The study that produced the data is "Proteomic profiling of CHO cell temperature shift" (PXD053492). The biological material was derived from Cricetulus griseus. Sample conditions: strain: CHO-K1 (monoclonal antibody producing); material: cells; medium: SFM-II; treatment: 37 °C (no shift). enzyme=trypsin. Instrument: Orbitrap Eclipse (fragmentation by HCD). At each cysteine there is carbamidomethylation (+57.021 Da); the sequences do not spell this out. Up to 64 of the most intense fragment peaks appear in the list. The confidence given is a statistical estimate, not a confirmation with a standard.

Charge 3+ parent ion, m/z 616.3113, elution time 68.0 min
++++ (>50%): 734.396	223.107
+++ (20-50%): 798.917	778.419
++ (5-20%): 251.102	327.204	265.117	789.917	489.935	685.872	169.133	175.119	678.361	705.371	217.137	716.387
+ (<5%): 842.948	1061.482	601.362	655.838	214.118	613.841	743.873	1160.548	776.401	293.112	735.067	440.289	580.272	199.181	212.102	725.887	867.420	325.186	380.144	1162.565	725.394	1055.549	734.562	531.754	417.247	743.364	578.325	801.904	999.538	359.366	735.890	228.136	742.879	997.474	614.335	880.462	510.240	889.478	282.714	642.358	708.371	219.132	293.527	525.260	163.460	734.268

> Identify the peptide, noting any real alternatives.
{"SYEPSQRPSVDAILER": "99%"}

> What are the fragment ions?
y1 175.119, a2 223.107, b2 251.102, int YE-CO 265.117, int YE 293.112, b3 380.144, y3 417.247, y13+++ 489.935, y10++ 578.325, y5 601.362, y11++ 642.358, y12++ 685.872, y6 716.387, y13-H2O++ 725.394, y13-NH3++ 725.887, y13++ 734.396, y14-H2O++ 789.917, y14++ 798.917, y9 999.538